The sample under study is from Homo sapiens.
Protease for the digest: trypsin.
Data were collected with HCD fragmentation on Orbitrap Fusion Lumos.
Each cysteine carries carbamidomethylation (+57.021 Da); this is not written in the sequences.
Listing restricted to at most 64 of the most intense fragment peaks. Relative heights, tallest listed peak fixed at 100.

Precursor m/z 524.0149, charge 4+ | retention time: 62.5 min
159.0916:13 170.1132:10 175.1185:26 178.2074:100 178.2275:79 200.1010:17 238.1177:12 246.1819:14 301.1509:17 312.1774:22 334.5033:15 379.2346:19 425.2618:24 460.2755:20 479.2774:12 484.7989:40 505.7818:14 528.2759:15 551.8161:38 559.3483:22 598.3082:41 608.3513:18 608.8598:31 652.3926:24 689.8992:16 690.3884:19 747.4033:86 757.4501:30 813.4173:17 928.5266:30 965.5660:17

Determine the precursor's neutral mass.
Computed: 2092.030 Da. Method: (m/z − 1.00728) × 4.

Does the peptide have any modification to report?
Yes. Modification entry: cyclisation to pyroglutamate on the N-terminus and a diglycine remnant of ubiquitin on K12.

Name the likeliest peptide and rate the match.
- [-17.0265]-QTAQGMDYLHAK[+114.0429]NIIHR | 0.99

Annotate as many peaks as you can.
747.4033	y11 2+
551.8161	y8 2+
175.1185	y1
652.3926	y5
425.2618	y3
312.1774	y2
608.3513	y9 2+
301.1509	internal-TAQ
965.5660	y7
689.8992	y10 2+

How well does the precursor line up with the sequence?
+1.6 ppm, based on a calculated m/z of 524.0141.

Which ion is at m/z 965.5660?
The ion y7 gives the peak at m/z 965.5660; it corresponds to the last 7 residues (AKNIIHR), charge 1+.